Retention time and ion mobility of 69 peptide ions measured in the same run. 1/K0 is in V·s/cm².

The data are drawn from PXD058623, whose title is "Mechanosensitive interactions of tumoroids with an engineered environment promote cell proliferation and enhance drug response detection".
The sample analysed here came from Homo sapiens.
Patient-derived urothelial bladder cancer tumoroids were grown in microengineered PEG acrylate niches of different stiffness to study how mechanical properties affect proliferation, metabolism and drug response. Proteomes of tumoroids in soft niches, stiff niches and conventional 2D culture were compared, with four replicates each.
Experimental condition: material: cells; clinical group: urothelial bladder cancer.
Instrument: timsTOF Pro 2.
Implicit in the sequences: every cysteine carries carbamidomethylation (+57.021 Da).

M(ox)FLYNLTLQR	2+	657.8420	33.5	0.948
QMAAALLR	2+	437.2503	21.6	0.781
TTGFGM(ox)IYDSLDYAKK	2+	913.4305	30.6	1.119
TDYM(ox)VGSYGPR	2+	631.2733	16.5	0.903
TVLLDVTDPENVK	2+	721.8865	30.1	0.989
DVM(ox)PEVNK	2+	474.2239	8.7	0.769
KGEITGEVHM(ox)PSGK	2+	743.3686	7.6	0.945
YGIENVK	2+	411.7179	14.1	0.759
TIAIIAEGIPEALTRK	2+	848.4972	35.2	1.128
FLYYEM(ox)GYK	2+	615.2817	24.4	0.890
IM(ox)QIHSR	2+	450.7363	5.8	0.776
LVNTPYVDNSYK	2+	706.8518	19.7	0.955
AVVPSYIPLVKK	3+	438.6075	27.8	0.757
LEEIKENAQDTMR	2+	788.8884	12.7	1.029
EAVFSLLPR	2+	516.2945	35.3	0.834
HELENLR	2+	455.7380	8.4	0.800
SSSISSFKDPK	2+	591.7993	10.9	0.889
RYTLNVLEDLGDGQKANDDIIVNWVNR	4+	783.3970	39.0	0.855
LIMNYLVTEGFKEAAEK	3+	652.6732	36.4	0.897
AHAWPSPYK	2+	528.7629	14.5	0.815
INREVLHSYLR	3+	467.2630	17.3	0.784
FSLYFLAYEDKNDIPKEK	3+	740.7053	34.0	0.947
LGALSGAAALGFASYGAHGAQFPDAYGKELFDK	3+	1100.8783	37.6	1.217
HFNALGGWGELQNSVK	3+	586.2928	31.3	0.890
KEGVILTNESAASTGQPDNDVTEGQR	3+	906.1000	16.8	0.974
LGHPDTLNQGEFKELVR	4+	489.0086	24.2	0.769
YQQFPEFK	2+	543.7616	24.9	0.846
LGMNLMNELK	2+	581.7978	33.3	0.900
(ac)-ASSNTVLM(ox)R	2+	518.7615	16.5	0.830
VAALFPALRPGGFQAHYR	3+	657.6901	31.3	0.922
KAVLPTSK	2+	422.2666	7.7	0.761
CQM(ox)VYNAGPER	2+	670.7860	10.3	0.887
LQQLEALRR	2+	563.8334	15.8	0.871
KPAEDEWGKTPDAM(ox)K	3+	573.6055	9.6	0.820
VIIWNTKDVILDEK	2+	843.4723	32.0	1.130
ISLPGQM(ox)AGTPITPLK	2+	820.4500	30.7	1.042
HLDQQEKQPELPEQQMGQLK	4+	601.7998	18.4	0.865
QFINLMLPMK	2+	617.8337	39.1	0.905
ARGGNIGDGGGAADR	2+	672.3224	5.9	0.918
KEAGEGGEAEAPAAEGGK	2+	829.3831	6.4	0.996
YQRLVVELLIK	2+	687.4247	33.0	1.010
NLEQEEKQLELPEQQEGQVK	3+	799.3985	24.3	0.876
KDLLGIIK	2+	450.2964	25.9	0.784
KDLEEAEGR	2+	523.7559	6.4	0.817
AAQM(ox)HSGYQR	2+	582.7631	4.7	0.862
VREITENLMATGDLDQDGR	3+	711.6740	25.9	0.863
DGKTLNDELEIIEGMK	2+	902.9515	36.2	1.098
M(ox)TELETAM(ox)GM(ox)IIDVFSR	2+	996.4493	38.0	1.140
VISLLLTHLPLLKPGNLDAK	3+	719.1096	39.4	0.943
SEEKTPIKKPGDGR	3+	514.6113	5.7	0.815
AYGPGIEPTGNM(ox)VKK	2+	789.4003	12.8	1.026
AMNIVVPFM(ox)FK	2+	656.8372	38.5	0.911
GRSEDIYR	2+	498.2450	7.6	0.815
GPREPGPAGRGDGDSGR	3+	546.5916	5.5	0.833
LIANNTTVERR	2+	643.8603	9.1	0.932
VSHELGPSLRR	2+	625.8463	9.8	0.901
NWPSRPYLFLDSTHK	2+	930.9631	29.8	1.108
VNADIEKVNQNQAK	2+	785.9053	9.8	1.038
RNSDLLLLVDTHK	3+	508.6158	27.1	0.796
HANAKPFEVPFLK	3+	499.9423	28.9	0.864
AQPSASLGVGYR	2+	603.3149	17.4	0.875
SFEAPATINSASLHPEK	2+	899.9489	22.2	1.160
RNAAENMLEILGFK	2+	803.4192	40.8	1.018
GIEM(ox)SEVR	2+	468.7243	9.0	0.771
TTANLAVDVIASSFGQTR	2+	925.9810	40.1	1.206
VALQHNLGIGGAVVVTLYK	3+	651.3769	34.2	0.941
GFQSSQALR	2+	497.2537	12.5	0.802
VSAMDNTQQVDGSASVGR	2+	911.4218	14.2	1.053
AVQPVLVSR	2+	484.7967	17.1	0.794